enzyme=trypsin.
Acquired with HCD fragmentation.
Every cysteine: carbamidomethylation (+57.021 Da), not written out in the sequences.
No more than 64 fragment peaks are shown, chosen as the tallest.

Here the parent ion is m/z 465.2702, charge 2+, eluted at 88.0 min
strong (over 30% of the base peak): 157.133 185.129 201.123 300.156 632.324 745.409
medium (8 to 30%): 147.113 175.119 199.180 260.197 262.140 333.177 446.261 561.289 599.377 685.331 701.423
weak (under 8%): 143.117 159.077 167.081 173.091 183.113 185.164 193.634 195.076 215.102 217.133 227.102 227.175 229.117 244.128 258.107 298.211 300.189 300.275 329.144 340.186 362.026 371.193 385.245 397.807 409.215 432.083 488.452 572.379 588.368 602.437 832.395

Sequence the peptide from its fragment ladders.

The neutral mass is 928.526 Da for the 2+ precursor at m/z 465.2702.

y series from the C-terminal end, starting value H2O + H+ (19.018):
y1 147.113: +128.095 = K
y2 262.140: +115.027 = D
y3 333.177: +71.037 = A
y4 446.261: +113.084 = L/I
y5 561.289: +115.028 = D
y6 632.324: +71.035 = A
y7 745.409: +113.085 = L/I
MH+ exceeds the last y ion by 184.12, corresponding to maybe A + L/I; order not shown

Stepping through the b ions from the N-terminus, beginning from a proton (1.007):
b2 185.129: +184.122 = maybe A + L/I; order not shown
b3 298.211: +113.082 = L/I

The steps fix <184.122>LADLADK, where a mass stands for residues that they leave open. Leu and Ile weigh the same, so both are written L.

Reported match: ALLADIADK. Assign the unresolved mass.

Gap 184.122 -> AL (184.121)
Its calculated mass is 928.523 Da, and the precursor gives 928.526.

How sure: 99%
Ion assignments: {"147.113": "y1", "262.140": "y2", "333.177": "y3", "446.261": "y4", "561.289": "y5", "632.324": "y6", "745.409": "y7", "185.129": "b2", "298.211": "b3", "244.128": "y2-H2O", "157.133": "a2", "199.180": "internal-LL-CO", "201.123": "internal-DI-CO", "227.175": "internal-LL", "229.117": "internal-DI", "300.156": "internal-LAD", "371.193": "internal-ADIA"}